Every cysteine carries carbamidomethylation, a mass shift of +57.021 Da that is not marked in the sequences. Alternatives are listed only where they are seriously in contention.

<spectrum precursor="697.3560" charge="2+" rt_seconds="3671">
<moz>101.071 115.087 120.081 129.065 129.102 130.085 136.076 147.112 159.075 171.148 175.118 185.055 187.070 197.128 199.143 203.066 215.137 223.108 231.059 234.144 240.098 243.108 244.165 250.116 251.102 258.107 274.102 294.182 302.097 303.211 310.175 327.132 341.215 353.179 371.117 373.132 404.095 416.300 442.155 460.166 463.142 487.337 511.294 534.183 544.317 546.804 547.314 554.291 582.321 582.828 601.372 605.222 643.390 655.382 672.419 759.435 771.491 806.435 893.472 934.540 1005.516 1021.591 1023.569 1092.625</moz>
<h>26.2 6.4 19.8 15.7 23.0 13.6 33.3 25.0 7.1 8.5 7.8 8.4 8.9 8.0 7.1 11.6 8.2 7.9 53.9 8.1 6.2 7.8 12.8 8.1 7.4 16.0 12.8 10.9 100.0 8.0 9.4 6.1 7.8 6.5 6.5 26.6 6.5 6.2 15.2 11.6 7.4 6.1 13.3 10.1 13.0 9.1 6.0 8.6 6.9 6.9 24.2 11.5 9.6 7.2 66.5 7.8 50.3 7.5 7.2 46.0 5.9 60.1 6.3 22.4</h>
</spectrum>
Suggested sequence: DDAASYVANAIRK (confidence 0.99)
Formula: C59H96N18O21 | Calculated mass: 1392.6997 Da | Backbone bonds with an ion: 11 of 12 | Source protein: N-terminal acetyltransferase A complex subunit NAT1 (NAT1, P12945) | Taxon: Saccharomyces cerevisiae | Neutral mass: 1392.697 Da
Interpreted peaks: [(302.097, "b3"), (672.419, "y6"), (1021.591, "y9"), (231.059, "b2"), (771.491, "y7"), (934.540, "y8"), (136.076, "imm(Y)"), (373.132, "b4"), (147.112, "y1"), (601.372, "y5"), (129.102, "y1-H2O"), (1092.625, "y10"), (258.107, "int DAA"), (442.155, "b5-H2O"), (130.085, "y1-NH3"), (511.294, "y9++"), (274.102, "a3"), (460.166, "b5"), (203.066, "a2"), (605.222, "b6-H2O"), (546.804, "y10++"), (187.070, "int DA"), (303.211, "y2"), (223.108, "int SY-CO"), (251.102, "int SY"), (655.382, "y6-NH3"), (159.075, "int AS"), (582.828, "y11++ isotope"), (582.321, "y11++"), (416.300, "y3"), (487.337, "y4")]

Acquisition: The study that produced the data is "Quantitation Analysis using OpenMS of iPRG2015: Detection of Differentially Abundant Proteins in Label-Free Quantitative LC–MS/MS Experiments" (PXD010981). The sample was taken from Saccharomyces cerevisiae. Experimental condition: strain: S288c (ATCC 204508); material: tryptic digest of whole cells with spiked-in protein digests; spike-in mixture: sample 1. Protease used: trypsin. Tandem mass spectra were obtained on Q Exactive by means of HCD fragmentation.